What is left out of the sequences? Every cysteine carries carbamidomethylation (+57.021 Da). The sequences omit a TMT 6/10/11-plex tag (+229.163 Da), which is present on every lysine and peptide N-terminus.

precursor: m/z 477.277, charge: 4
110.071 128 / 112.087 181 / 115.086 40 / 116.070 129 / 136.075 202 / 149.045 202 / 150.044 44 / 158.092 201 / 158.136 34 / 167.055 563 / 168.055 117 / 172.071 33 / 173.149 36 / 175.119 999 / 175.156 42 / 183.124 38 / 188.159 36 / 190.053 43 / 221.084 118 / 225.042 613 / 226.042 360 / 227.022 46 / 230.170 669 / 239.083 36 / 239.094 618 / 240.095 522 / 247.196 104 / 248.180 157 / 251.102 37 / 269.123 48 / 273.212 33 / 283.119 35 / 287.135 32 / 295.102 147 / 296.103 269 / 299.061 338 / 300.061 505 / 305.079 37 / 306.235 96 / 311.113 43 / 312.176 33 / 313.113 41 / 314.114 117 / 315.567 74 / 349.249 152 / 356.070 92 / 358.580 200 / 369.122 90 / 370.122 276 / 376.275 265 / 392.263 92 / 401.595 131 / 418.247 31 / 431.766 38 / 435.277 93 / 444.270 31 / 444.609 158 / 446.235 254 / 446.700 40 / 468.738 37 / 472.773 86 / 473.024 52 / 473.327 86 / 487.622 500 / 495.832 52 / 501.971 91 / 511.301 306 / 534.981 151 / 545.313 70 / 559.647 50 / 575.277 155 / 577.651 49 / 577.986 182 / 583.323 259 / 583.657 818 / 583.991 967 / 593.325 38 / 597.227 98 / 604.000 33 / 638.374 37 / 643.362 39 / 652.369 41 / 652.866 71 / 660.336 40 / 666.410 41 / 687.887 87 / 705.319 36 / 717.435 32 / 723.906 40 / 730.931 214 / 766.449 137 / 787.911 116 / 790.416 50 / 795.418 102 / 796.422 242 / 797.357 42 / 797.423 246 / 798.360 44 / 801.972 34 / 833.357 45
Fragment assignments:
112.087 imm(R-NH3)
158.092 y1-NH3
175.119 y1
230.170 intact tag
287.135 y2-NH3
315.567 b2 3+
358.580 b3 3+
401.595 b4 3+
444.609 b5 3+
446.235 y4
472.773 prec-H2O 4+
473.024 prec-NH3 4+
487.622 b6 3+
511.301 b7 3+
534.981 b8 3+
575.277 y5
660.336 y9 2+
666.410 b5 2+
730.931 b6 2+
766.449 b7 2+
801.972 b8 2+
833.357 y7
Ranking:
#1 KKEEEEAAER: 0.99
Molecular formula: C73[13C]12H143N18[15N]3O27
Calculated monoisotopic mass: 1905.0776 Da
Cleavages seen: 9 of 9
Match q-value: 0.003
Protein: Uncharacterized protein (CHLRE_11g482001v5, A0A2K3D8S7)
Taxon: Chlamydomonas reinhardtii
Order not fixed by the main ion series: none

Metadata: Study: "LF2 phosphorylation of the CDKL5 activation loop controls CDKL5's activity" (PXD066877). Sample species: Chlamydomonas reinhardtii. Sample conditions: method: TMT 6-plex, Q Exactive Plus. The protease used was trypsin. Fragmentation method: HCD.